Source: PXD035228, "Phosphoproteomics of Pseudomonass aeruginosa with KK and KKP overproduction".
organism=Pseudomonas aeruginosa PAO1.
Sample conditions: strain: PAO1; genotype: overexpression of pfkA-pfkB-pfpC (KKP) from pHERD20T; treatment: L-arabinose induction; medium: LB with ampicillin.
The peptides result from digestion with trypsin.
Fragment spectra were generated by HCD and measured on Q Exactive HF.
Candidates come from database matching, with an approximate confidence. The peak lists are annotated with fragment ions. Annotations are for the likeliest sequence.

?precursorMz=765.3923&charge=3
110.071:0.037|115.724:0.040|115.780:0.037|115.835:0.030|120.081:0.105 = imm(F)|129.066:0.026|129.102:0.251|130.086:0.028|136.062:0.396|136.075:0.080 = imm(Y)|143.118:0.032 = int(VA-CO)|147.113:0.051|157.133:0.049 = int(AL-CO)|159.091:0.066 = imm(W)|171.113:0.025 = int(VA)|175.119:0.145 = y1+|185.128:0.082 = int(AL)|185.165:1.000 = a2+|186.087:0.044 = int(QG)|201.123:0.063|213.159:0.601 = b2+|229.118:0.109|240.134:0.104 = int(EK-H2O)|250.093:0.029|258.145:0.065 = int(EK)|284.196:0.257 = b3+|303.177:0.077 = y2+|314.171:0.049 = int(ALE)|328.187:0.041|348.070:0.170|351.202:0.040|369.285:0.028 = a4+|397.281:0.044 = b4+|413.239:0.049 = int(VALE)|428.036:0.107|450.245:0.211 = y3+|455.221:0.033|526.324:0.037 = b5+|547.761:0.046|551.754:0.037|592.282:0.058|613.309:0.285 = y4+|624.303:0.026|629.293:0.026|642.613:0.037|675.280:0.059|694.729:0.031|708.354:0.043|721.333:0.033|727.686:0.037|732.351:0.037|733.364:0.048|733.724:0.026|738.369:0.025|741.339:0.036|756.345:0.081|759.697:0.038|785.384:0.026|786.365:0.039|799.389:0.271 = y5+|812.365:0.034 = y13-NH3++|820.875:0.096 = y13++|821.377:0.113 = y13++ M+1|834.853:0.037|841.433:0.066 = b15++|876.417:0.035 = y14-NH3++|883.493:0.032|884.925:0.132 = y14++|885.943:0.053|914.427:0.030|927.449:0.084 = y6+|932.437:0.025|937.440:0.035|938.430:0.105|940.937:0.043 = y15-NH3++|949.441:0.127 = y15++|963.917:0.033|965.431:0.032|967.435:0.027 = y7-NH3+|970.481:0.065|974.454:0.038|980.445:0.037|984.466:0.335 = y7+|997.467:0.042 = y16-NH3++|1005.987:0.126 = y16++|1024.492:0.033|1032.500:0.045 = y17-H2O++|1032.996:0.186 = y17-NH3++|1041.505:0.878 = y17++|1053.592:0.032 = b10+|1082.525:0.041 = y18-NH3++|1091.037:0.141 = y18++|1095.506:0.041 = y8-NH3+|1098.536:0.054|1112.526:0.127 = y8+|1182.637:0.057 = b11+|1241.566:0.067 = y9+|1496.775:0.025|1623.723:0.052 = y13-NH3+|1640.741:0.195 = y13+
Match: IVALEKPSSQEQGQWYFQR [99%]
Calculated mass: 2293.1491 Da | Cleavages seen: 15 of 18 | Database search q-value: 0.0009 | From protein: GDP-polyphosphate phosphotransferase (ppk2, Q9I6Z1)